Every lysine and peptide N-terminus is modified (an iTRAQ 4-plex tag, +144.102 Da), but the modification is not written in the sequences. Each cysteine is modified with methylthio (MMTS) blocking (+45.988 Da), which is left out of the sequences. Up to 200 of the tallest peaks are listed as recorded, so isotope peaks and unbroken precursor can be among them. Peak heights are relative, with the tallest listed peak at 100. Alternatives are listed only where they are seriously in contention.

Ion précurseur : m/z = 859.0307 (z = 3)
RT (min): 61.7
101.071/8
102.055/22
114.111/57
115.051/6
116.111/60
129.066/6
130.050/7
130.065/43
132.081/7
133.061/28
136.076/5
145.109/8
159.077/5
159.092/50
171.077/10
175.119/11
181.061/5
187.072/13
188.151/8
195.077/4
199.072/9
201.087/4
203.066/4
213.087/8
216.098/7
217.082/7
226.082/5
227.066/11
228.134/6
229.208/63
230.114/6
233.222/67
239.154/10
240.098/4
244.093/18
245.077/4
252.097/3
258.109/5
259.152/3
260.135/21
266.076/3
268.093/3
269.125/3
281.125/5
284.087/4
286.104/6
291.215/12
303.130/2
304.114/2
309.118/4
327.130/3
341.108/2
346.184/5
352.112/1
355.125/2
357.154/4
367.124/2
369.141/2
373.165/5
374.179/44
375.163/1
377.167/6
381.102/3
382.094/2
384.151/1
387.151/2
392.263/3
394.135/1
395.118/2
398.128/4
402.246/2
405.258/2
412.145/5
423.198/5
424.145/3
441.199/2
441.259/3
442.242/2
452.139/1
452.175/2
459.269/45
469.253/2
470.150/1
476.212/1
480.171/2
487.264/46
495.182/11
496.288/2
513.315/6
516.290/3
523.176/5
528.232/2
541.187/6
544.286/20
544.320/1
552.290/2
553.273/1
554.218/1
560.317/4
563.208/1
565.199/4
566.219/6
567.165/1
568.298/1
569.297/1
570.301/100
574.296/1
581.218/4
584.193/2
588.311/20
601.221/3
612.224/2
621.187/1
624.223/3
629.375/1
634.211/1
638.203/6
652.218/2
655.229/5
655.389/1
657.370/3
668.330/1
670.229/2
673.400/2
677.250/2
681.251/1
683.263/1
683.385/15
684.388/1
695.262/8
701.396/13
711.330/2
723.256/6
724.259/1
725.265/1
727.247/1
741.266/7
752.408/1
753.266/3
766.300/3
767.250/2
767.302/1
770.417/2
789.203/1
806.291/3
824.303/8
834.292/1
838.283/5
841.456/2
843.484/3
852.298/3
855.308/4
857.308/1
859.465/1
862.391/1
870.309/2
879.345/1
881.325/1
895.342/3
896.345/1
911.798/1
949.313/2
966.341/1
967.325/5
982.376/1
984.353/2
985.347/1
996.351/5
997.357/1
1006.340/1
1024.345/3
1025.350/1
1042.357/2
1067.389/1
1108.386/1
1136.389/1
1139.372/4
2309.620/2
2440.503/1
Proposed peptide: DNLTLWTSDTQGDEAEAGEGGEN plus a sodium ion in place of a proton (+21.982 Da), site not determined
Posterior probability: 40%
Marked peaks:
- immonium Q, 101.071
- immonium E, 102.055
- tag reporter, 114.111
- y1-H2O, 115.051
- tag reporter, 116.111
- int(AG), 129.066
- y1, 133.061
- cleaved tag, 145.109
- int(GE-CO), 159.077
- immonium W, 159.092
- int(GE), 187.072
- int(DT-H2O), 199.072
- int(EA), 201.087
- int(SD), 203.066
- int(DT), 217.082
- int(GEG-H2O), 226.082
- int(DE-H2O), 227.066
- int(NL), 228.134
- int(TQ), 230.114
- int(EAG-H2O), 240.098
- int(GEG), 244.093
- int(DE), 245.077
- int(EAG), 258.109
- b1, 260.135
- y2-H2O, 266.076
- y2, 284.087
- int(TSD-H2O), 286.104
- int(TSD), 304.114
- y3, 341.108
- a2, 346.184
- b2-NH3, 357.154
- b2, 374.179
- y4-NH3, 381.102
- int(EAGE), 387.151
- int(EGGE(na)), 395.118
- y4, 398.128
- a3, 459.269
- b3-H2O, 469.253
- b3, 487.264
- a4, 560.317
- y6-NH3, 567.165
- b4-H2O, 570.301
- y6, 584.193
- b4, 588.311
- y7-NH3, 638.203
- y7, 655.229
- a5, 673.400
- b5-H2O, 683.385
- b5-H2O isotope, 684.388
- b5, 701.396
- y8-NH3, 767.250
- y9-NH3, 838.283
- y9, 855.308
- y10-H2O, 966.341
- y10-NH3, 967.325
- y10, 984.353
- y12-NH3, 1139.372

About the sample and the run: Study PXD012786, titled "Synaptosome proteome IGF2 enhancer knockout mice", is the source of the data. Organism(s): Mus musculus. An enhancer in the IGF2 locus found hypomethylated in neurons of people with major psychosis was deleted in mice to test its role in dopamine function. Striatal synaptosomes from wild-type and Igf2 enhancer knockout mice (two pools of three mice per genotype) were compared by iTRAQ 4-plex quantitative proteomics. Sample conditions: strain: 129S1 background; material: striatal synaptosomes; itraq channels: wild type and Igf2 enhancer knockout striatum pools. Protease: trypsin. Instrument used: Q Exactive.